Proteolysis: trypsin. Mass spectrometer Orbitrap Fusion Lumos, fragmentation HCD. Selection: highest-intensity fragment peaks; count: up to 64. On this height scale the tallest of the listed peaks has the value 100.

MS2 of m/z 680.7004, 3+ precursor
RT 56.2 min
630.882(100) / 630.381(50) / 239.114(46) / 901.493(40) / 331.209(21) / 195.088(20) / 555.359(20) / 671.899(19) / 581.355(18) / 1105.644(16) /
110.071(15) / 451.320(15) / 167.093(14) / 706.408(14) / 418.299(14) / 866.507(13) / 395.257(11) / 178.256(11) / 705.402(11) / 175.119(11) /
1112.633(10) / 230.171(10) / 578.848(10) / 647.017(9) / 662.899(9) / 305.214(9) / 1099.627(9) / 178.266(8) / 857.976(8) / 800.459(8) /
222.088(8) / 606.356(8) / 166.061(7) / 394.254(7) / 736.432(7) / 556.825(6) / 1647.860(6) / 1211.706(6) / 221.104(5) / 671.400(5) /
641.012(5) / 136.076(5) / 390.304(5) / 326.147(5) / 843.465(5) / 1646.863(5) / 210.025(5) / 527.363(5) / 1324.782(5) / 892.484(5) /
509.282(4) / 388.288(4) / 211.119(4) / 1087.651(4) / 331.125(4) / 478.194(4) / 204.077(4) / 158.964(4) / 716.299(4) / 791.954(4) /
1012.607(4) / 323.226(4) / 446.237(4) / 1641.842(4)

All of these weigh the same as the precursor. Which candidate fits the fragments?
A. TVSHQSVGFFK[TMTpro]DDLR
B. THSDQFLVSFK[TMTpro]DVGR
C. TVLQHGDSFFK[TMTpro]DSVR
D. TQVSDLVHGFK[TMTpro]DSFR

Chosen: B (THSDQFLVSFK[TMTpro]DVGR).

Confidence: firm
Annotated peaks:
- y1, 175.119
- y3, 331.209
- y4, 446.237
- y7, 1112.633
- y7 2+, 556.825
- y8, 1211.706
- y8 2+, 606.356
- y9, 1324.782
- y9 2+, 662.899
- y10 2+, 736.432
- y11 2+, 800.459
- y12 2+, 857.976
- y13 2+, 901.493
- y14 3+, 647.017
- b2, 239.114
- b3, 326.147
- b6, 716.299
- y11-NH3 2+, 791.954
- y13-H2O 2+, 892.484
- b2-H2O, 221.104
- a2, 211.119
- int SDQ, 331.125
- int SDQF, 478.194
- imm. H, 110.071
- cleaved tag, 305.214